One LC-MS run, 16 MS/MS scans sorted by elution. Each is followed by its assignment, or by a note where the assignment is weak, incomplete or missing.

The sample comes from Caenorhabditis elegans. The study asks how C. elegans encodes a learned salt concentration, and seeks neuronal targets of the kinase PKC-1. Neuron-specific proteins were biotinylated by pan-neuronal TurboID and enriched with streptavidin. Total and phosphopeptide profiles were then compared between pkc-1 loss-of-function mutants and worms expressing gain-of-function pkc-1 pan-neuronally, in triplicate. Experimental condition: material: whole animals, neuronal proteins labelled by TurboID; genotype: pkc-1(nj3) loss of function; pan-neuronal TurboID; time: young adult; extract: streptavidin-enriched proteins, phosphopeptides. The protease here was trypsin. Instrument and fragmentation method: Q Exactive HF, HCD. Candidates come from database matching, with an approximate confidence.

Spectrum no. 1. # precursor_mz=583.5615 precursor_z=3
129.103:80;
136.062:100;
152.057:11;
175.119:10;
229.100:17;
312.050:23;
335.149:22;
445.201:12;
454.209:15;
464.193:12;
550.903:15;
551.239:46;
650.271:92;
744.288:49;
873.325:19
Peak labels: y4 (650.271), b7-H3PO4 (744.288), y2 (335.149), y6^2 (454.209), parent-H3PO4^3 (550.903), y6-H2O^2 (445.201), y3 (464.193), y1 (175.119)
Suggested sequence: S(ph)NSRDSDEKWEC(cam)R
Reliability: possible, 55%
Other contenders: SNS(ph)RDSDEKWEC(cam)R - unlikely, 25%; SNSRDS(ph)DEKWEC(cam)R - unlikely, 15%
Protein match: DUF1525 domain-containing protein (d1054.10, Q18943); Observed mass: 1747.663 Da

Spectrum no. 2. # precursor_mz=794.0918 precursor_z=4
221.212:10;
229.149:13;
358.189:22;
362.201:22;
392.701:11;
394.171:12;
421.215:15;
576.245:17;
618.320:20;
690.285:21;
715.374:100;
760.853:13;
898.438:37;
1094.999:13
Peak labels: y7 (715.374), y10-H3PO4 (898.438), y7^2 (358.189), y3 (362.201), b6 (690.285), y6 (618.320), b5 (576.245), y9-H3PO4^2 (421.215), b7^2 (394.171), y8-H3PO4^2 (392.701)
Suggested sequence: DATC(cam)KNPTTSDFHTKEDQTGGS(ph)PGAQSQK
Reliability: probable, 90%
Other contenders: none close
Mods: carbamidomethylation on C4 and phosphorylation on S22; Molecular formula: C125H198N39O54PS; Calculated monoisotopic mass: 3172.3405 Da; Precursor mass error: -0.7 ppm; Protein match: Protein unc-80 (unc-80, Q9XV66); Observed mass: 3172.338 Da; Order not shown by the fragments: D1-K5, T8-S22, G24-Q26, S27-K29

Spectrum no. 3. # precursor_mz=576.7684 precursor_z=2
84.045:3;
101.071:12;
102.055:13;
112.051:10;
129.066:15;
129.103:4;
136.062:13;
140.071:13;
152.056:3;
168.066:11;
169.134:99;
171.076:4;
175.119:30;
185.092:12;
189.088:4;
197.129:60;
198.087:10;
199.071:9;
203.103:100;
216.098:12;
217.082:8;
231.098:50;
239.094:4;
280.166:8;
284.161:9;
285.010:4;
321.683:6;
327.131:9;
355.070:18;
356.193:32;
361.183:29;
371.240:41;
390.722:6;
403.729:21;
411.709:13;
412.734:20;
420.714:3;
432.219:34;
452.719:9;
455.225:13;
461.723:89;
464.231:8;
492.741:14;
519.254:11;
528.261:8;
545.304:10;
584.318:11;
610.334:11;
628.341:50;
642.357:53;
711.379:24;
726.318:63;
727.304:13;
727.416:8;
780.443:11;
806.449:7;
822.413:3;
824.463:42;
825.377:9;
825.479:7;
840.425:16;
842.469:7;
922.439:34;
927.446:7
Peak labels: a2 (203.103), PV-CO internal (169.134), y8^2 (461.723), y6 (726.318), PV internal (197.129), b2 (231.098), y6-H3PO4 (628.341), y8-H3PO4 (824.463), y3 (371.240), y8 (922.439), y1 (175.119), y8-H3PO4^2 (412.734), imm. E (102.055), y8-H2O^2 (452.719), PVS internal (284.161), y7-H3PO4 (727.416), ST-H2O internal (171.076), ST internal (189.088), imm. E-H2O (84.045)
Suggested sequence: TEPVSTS(ph)PVR
Reliability: likely, 70%
Other contenders: TEPVS(ph)TSPVR - unlikely, 20%; TEPVST(ph)SPVR - unlikely, 10%
Protein match: C2H2-type domain-containing protein (CELE_D2030.7, P90792); Observed mass: 1151.522 Da

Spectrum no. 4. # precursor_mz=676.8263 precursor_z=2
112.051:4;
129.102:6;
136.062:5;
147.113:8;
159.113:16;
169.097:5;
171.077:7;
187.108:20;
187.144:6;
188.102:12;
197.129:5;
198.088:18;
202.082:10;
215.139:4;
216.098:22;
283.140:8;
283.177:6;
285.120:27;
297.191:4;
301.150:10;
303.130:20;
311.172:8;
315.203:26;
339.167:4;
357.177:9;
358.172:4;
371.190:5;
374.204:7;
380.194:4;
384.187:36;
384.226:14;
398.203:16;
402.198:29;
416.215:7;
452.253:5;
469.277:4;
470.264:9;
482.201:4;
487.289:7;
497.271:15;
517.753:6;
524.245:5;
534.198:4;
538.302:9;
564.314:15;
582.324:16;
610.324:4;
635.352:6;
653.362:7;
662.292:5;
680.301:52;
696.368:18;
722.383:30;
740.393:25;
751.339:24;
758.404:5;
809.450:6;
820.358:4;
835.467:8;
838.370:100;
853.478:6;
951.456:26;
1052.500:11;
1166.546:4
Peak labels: y8 (838.370), y6 (680.301), b4-H2O (384.187), b4 (402.198), SNT-H2O internal (285.120), y9 (951.456), y3 (315.203), y8-H3PO4 (740.393), y7 (751.339), NT internal (216.098), SNT internal (303.130), b2 (187.108), NT-H2O internal (198.088), y6-H3PO4 (582.324), a2 (159.113), b5-H2O (497.271), y4-H3PO4 (384.226), NT-CO internal (188.102), y10 (1052.500), b3 (301.150), SN internal (202.082), SAPT internal (357.177), b3-H2O (283.140), y1 (147.113), SNTI internal (416.215), a4 (374.204), y7-H3PO4 (653.362), y9-H3PO4 (853.478), y1-H2O (129.102), y10-H2O^2 (517.753), TI-CO internal (187.144), y6-H2O (662.292), b2-H2O (169.097), TI-H2O internal (197.129), y3-H2O (297.191), y11 (1166.546), TI internal (215.139), PTS(ph)PA internal (534.198), y8-H2O (820.358), y4 (482.201)
Suggested sequence: VSNTISAPTS(ph)PAK
Reliability: confident, 99%
Other contenders: none close
Mods: phosphorylation on S10; Molecular formula: C54H94N15O23P; Calculated monoisotopic mass: 1351.6385 Da; Precursor mass error: -0.3 ppm; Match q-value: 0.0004; Protein match: ATP-grasp domain-containing protein (snn-1, Q8MXU3); Observed mass: 1351.638 Da; Order not shown by the fragments: V1-S2, P8-T9, P11-A12

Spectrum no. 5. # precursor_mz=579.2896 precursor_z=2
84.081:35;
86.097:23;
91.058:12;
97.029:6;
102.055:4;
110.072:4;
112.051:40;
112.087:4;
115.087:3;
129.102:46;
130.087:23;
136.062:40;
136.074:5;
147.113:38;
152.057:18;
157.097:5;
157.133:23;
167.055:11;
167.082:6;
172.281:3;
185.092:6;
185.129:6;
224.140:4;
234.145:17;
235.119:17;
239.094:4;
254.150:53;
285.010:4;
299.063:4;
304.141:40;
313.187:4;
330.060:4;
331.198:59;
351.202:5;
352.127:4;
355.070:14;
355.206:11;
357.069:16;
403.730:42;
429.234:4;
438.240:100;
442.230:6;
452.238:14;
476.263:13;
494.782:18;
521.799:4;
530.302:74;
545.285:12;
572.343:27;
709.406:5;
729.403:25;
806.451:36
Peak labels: y8-H3PO4^2 (438.240), parent-H3PO4^2 (530.302), y3 (331.198), b3-H3PO4 (254.150), y1-H2O (129.102), y7^2 (403.730), y1 (147.113), y7 (806.451), imm. K-NH3 (84.081), y5 (572.343), b7-H3PO4 (729.403), a2 (157.133), y1-NH3 (130.087), imm. L/I (86.097), y9-H3PO4^2 (494.782), PH internal (235.119), y2 (234.145), PHIQ internal (476.263), y6^2 (355.206), b2 (185.129), y4-NH3 (442.230), PS-H2O internal (167.082), PS internal (185.092), y6 (709.406), PS-CO internal (157.097), b4-H3PO4 (351.202), y3-H2O (313.187), imm. H (110.072), b3 (352.127)
Suggested sequence: ALS(ph)PHIQPSK
Reliability: confident, 99%
Other contenders: none close
Mods: phosphorylation on S3; Molecular formula: C48H81N14O17P; Calculated monoisotopic mass: 1156.5642 Da; Precursor mass error: +0.4 ppm; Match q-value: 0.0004; Protein match: Adducin-related protein 2 (add-2, Q20952); Observed mass: 1156.565 Da; Order not shown by the fragments: A1-L2, I6-Q7

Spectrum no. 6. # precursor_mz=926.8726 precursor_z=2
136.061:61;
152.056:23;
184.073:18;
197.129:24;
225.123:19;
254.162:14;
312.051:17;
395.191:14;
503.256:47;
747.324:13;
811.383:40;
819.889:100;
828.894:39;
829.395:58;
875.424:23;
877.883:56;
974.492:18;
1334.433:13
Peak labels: parent-H3PO4^2 (877.883), y4 (503.256), y7 (875.424), b2-H3PO4 (225.123), y8 (974.492), y6 (747.324)
Suggested sequence: (ac)-S(ph)LSTNSS(ph)VKEDEAQR
Reliability: unlikely, 20%
Other contenders: (ac)-S(ph)LST(ph)NSSVKEDEAQR - unlikely, 10%; (ac)-S(ph)LSTNS(ph)SVKEDEAQR - unlikely, 10%; (ac)-S(ph)LS(ph)TNSSVKEDEAQR - unlikely, 10%
Observed mass: 1851.731 Da

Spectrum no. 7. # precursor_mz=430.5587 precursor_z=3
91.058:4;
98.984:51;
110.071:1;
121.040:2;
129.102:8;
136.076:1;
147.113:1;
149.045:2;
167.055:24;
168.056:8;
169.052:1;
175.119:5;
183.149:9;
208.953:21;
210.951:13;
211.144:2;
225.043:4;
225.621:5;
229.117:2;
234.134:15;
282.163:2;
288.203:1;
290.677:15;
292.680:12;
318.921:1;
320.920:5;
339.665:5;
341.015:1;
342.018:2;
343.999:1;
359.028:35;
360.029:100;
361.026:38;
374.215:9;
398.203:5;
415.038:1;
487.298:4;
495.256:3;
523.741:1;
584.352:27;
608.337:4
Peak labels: y5 (584.352), y5^2 (292.680), y3 (374.215), b4-H3PO4 (398.203), y1 (175.119), y4 (487.298), b6-H3PO4 (608.337), b5-H3PO4 (495.256)
Suggested sequence: KEAS(ph)PIPIAQR
Reliability: confident, 99%
Other contenders: none close
Mods: phosphorylation on S4; Molecular formula: C53H93N16O19P; Calculated monoisotopic mass: 1288.6541 Da; Precursor mass error: +0.2 ppm; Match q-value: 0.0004; Protein match: RRM domain-containing protein (rbm-25, H2L2D0); Observed mass: 1288.654 Da; Order not shown by the fragments: K1-I6, A9-Q10

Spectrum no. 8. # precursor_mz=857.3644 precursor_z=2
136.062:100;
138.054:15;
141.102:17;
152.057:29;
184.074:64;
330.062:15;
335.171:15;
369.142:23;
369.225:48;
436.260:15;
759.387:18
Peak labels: y3 (369.225), a2 (141.102), b4-H3PO4 (335.171)
Suggested sequence: APPS(ph)PPAPVM(ox)HS(ph)PPR
Reliability: possible, 60%
Other contenders: none close
Observed mass: 1712.714 Da

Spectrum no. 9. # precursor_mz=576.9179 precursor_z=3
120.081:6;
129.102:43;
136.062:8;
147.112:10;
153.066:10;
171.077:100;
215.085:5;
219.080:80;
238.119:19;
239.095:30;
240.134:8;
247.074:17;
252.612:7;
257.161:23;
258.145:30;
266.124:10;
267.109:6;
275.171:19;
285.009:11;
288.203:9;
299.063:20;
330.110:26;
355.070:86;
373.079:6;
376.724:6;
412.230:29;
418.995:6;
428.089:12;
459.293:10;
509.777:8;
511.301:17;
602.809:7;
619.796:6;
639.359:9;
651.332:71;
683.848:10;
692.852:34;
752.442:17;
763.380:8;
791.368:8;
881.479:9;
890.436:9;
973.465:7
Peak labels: a2 (219.080), y11^2 (651.332), y1-H2O (129.102), y12-H3PO4^2 (692.852), y2-NH3 (258.145), y3 (412.230), b3-H3PO4 (330.110), y2-H2O (257.161), y2 (275.171), b2 (247.074), y6 (752.442), y4 (511.301), b3 (428.089), y1 (147.112), HQ internal (266.124), y7 (881.479), y5 (639.359), y8^2 (509.777), y10^2 (602.809), y6^2 (376.724), EH internal (267.109)
Suggested sequence: DMT(ph)PGEHELQVHQK
Reliability: confident, 99%
Other contenders: none close
Mods: phosphorylation on T3; Molecular formula: C69H110N21O27PS; Calculated monoisotopic mass: 1727.7338 Da; Precursor mass error: -1.1 ppm; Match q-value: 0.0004; Protein match: Dynein heavy chain 1, axonemal (CELE_Y77E11A.7, U4PEX3); Observed mass: 1727.732 Da; Order not shown by the fragments: D1-M2, G5-E6

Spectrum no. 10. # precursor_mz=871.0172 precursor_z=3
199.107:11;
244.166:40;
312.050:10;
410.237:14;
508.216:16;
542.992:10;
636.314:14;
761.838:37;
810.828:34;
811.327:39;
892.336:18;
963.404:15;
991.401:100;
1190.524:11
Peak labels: b9 (991.401), y2 (244.166), y13^2 iso1 (811.327), y13-H3PO4^2 (761.838), y13^2 (810.828), b8 (892.336), y4 (508.216), a9 (963.404), y4-H3PO4 (410.237), y5 (636.314), PT internal (199.107)
Suggested sequence: KMEDSEDGVPTYC(cam)SNDM(ox)KPS(ph)PK
Reliability: possible, 60%
Other contenders: none close
Observed mass: 2610.030 Da

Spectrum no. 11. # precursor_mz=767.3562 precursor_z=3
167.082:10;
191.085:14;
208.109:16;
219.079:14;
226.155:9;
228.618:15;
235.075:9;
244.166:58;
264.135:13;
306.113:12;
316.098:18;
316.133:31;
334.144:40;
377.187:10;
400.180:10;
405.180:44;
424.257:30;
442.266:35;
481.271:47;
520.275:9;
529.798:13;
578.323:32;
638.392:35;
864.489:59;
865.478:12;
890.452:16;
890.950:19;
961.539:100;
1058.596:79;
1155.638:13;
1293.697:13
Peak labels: y9 (961.539), y10 (1058.596), y8 (864.489), y2 (244.166), y9^2 (481.271), b4 (405.180), b3 (334.144), y6 (638.392), y4 (442.266), y11^2 (578.323), b3-H2O (316.133), y4-H2O (424.257), M(ox)A internal (219.079), M(ox)A-CO internal (191.085), y10^2 (529.798), y11 (1155.638), SM(ox)A internal (306.113), PSQS internal (400.180), a4 (377.187), PPEPV internal (520.275), SM(ox) internal (235.075), y2-H2O (226.155)
Suggested sequence: VSM(ox)APSQSSSS(ph)PPPPEPVPTPK
Reliability: possible, 40%
Other contenders: VSM(ox)APSQS(ph)SSSPPPPEPVPTPK - unlikely, 15%; VSM(ox)APSQSS(ph)SSPPPPEPVPTPK - unlikely, 15%; VSM(ox)APSQSSS(ph)SPPPPEPVPTPK - unlikely, 10%
Observed mass: 2299.047 Da

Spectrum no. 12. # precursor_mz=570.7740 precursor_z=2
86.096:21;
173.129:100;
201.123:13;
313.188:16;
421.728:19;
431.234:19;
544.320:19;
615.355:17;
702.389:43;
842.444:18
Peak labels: a2 (173.129), y7 (702.389), imm. L/I (86.096), y9-H3PO4^2 (421.728), y4 (431.234), y5 (544.320), y9-H3PO4 (842.444), y6 (615.355), b2 (201.123)
Suggested sequence: SLS(ph)ASALAANR
Reliability: confident, 98%
Other contenders: none close
Mods: phosphorylation on S3; Molecular formula: C43H78N15O19P; Calculated monoisotopic mass: 1139.5336 Da; Precursor mass error: -0.1 ppm; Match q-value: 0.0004; Protein match: Fibronectin type-III domain-containing protein (let-805, Q9UB28); Observed mass: 1139.533 Da; Order not shown by the fragments: S1-L2, S3-A4, A8-R11

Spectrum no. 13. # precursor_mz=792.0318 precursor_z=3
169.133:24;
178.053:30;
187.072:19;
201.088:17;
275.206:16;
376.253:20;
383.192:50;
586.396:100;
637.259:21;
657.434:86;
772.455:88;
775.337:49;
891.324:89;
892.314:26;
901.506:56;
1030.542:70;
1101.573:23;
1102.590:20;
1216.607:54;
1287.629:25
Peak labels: y5 (586.396), b8 (891.324), y7 (772.455), y6 (657.434), y9 (1030.542), y8 (901.506), y11 (1216.607), PVAD internal (383.192), y12 (1287.629), y10 (1101.573), b12^2 (637.259), y3 (376.253), AD internal (187.072), EA internal (201.088), y2 (275.206)
Suggested sequence: VS(ph)SAHEEAPVADAEEDAPLTKK
Reliability: possible, 55%
Other contenders: VSS(ph)AHEEAPVADAEEDAPLTKK - possible, 40%
Protein match: Uncharacterized protein T28D9.1 (T28D9.1, Q10020); Observed mass: 2373.074 Da

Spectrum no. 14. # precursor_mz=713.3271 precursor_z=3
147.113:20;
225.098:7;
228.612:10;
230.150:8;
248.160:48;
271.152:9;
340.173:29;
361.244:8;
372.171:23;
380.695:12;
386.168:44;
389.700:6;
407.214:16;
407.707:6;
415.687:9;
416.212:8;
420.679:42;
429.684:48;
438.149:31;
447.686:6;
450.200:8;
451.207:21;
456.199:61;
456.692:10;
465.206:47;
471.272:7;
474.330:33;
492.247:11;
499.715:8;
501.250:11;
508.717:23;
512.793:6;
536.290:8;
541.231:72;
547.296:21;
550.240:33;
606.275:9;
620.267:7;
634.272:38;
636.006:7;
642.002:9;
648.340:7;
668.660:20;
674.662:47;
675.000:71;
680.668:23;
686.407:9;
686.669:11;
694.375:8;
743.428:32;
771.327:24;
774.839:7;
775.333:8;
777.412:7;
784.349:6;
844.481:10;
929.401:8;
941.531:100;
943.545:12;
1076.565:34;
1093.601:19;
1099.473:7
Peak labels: y9 (941.531), b8-H2O^2 (456.199), b7^2 (429.684), y2 (248.160), b8^2 (465.206), b6^2 (386.168), b7-H2O^2 (420.679), b5 (634.272), b10-H3PO4^2 (550.240), y4 (474.330), y7 (743.428), b3 (438.149), b3-H3PO4 (340.173), b6 (771.327), b9^2 (508.717), parent-H3PO4^3 (680.668), y1 (147.113), b7-H3PO4^2 (380.695), b8-NH3^2 (456.692), y8 (844.481), a5 (606.275), b2 (271.152), y6 (686.407), b8 (929.401), y2-H2O (230.150), b9-H2O^2 (499.715), b8-H3PO4^2 (416.212), b5-H3PO4 (536.290), y3 (361.244), y9^2 (471.272), HS internal (225.098), b10-H3PO4 (1099.473), y10-H3PO4^2 (512.793)
Suggested sequence: NRS(ph)PVHSAST(ph)PTGPDLLTK
Reliability: probable, 85%
Other contenders: NRS(ph)PVHSAS(ph)TPTGPDLLTK - unlikely, 10%
Mods: phosphorylation on S3 and phosphorylation on T10; Molecular formula: C84H142N26O35P2; Calculated monoisotopic mass: 2136.9606 Da; Precursor mass error: -0.5 ppm; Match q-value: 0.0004; Protein match: Rab GTPase-activating protein tbc-11 (tbc-11, H2KZZ6); Observed mass: 2136.959 Da; Order not shown by the fragments: N1-R2, P4-V5, P14-D15

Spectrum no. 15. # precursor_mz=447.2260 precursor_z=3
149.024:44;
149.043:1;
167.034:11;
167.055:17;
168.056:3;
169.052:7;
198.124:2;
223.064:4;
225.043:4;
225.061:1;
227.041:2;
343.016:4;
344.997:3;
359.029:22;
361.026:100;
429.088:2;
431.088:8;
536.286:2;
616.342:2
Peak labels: y5 (616.342)
Suggested sequence: GSVS(ph)SLITDKPR
Reliability: unlikely, 20%
Other contenders: GSVSS(ph)LITDKPR - unlikely, 20%; GS(ph)VSSLITDKPR - unlikely, 20%
Observed mass: 1338.656 Da

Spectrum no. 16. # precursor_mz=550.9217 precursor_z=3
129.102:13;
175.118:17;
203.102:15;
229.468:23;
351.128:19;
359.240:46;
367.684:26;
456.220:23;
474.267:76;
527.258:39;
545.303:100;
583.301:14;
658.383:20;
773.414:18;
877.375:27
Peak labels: y5 (545.303), y4 (474.267), y3 (359.240), b5 (527.258), b4 (456.220), y6 (658.383), y7 (773.414), y1 (175.118)
Suggested sequence: SRPDASS(ph)PDLADLAR
Reliability: probable, 85%
Other contenders: SRPDAS(ph)SPDLADLAR - unlikely, 15%
Mods: phosphorylation on S7; Molecular formula: C64H108N21O28P; Calculated monoisotopic mass: 1649.7410 Da; Precursor mass error: +1.4 ppm; Protein match: Tudor domain-containing protein (rsd-6, Q19491); Observed mass: 1649.743 Da; Order not shown by the fragments: S1-D4, S6-P8, L13-A14